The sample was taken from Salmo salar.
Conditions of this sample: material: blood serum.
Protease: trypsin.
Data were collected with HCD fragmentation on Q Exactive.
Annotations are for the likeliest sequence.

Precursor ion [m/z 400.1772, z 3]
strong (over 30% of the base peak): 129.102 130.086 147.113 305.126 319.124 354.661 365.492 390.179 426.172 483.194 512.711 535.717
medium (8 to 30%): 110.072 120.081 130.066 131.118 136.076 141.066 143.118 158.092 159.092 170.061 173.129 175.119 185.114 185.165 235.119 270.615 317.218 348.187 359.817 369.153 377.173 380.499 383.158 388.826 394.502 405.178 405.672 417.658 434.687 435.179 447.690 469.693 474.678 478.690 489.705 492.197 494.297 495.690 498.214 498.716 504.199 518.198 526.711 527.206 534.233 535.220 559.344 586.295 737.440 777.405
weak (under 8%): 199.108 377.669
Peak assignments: nothing assigned
Best candidate: unidentified
Observed mass: 1197.510 Da